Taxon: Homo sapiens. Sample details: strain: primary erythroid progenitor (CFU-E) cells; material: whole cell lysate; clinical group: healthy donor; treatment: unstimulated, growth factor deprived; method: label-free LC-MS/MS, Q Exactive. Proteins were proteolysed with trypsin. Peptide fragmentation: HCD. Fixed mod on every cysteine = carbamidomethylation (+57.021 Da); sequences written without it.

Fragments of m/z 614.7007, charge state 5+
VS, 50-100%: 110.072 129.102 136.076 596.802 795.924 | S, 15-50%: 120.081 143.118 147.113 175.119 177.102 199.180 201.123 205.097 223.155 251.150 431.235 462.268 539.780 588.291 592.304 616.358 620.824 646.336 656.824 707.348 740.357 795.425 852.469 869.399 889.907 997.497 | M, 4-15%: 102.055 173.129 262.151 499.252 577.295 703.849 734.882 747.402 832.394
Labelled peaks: 175.119 is y1; 262.151 is y2; 462.268 is y4; 577.295 is y5; 740.357 is y6; 869.399 is y7; 997.497 is y8; 499.252 is y8(2+); 592.304 is y10(2+); 656.824 is y11(2+); 707.348 is y12(2+); 832.394 is y14(2+); 889.907 is y15(2+); 539.780 is b9(2+); 596.802 is b10(2+); 646.336 is b11(2+); 703.849 is b12(2+); 588.291 is b10-NH3(2+); 173.129 is int. SI-CO; 201.123 is int. SI; 102.055 is imm(E); 110.072 is imm(H); 136.076 is imm(Y)
Possible sequences:
1) KLLEAHEEQNVDSYTESVKEYDSISR [high, 99%]
Modified residues: none
Molecular formula: C131H205N35O50
Monoisotopic mass: 3068.4575 Da
Intensity explained: 55%
Source protein: Alpha-soluble NSF attachment protein (NAPA, P54920)
Location: 246-271
Protein's organism: Homo sapiens
Observed mass: 3068.467 Da